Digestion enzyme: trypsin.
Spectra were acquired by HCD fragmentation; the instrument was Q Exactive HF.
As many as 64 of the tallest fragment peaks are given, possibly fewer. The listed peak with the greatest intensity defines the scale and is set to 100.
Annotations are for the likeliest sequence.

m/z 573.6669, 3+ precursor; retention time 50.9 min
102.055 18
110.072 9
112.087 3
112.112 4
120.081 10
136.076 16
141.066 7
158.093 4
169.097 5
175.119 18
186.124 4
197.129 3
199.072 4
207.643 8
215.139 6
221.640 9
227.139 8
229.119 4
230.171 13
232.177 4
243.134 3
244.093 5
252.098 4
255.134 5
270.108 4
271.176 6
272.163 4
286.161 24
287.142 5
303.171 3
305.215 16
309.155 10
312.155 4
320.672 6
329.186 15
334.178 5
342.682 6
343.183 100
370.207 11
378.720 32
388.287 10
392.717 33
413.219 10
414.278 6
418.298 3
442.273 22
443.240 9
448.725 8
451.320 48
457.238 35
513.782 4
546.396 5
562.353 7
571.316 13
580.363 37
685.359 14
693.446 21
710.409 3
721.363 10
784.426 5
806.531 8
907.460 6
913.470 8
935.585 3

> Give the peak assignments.
y1: 451.320
y2: 580.363
y3: 693.446
y4: 806.531
b1: 442.273
b1^2: 221.640
b2: 571.316
b2^2: 286.161
b3: 685.359
b3^2: 343.183
b4: 784.426
b4^2: 392.717
b5: 913.470
b5^2: 457.238
b6^2: 513.782
y2-H2O: 562.353
b3-H2O^2: 334.178
b5-NH3^2: 448.725
a1: 414.278
internal EL-CO: 215.139
internal VE: 229.119
internal EL: 243.134
internal EN: 244.093
imm. E: 102.055
imm. H: 110.072
intact tag: 305.215

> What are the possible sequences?
[TMTpro]-HENVELLEK[TMTpro] (99%)

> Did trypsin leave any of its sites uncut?
Zero.

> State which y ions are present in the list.
y1, y2, y3 and y4.

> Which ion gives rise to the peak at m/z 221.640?
For m/z 221.640, the assignment is b1^2: the first residue (H), charge 2+.

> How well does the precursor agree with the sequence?
Theoretical m/z = 573.6693, thus error = -4.1 ppm.